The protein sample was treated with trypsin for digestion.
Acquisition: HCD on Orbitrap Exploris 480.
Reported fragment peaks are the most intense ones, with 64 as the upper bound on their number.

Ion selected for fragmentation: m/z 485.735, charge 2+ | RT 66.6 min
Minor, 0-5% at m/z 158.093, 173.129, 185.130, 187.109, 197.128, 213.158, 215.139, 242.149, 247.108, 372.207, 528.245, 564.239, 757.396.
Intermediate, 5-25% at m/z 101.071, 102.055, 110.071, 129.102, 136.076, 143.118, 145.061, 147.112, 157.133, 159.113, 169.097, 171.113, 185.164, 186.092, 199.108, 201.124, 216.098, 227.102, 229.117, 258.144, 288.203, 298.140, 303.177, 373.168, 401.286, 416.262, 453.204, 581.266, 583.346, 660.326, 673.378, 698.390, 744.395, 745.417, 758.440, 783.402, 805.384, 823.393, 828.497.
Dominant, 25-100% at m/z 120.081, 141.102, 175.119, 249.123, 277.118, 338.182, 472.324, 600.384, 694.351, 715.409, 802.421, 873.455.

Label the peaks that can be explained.
101.071 -> Q immonium, 102.055 -> E immonium, 120.081 -> F immonium, 136.076 -> Y immonium, 158.093 -> y1-NH3, 175.119 -> y1, 249.123 -> a2, 277.118 -> b2, 338.182 -> y2, 453.204 -> y3, 564.239 -> y4-NH3, 581.266 -> y4, 694.351 -> y5, 805.384 -> y6-H2O, 823.393 -> y6

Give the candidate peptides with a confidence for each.
FELQDYR
Posterior probability: 99%
Alternatives: n/a

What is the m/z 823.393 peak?
m/z 823.393 corresponds to y6, i.e. the last 6 residues (ELQDYR), charge 1+.

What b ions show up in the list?
b2.

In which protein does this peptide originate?
Cyclopropane-fatty-acyl-phospholipid synthase (cfa2, Q1MKQ4, Rhizobium johnstonii), residues 228 to 234; number of other genes with the same peptide: 18.

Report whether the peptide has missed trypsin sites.
It has none.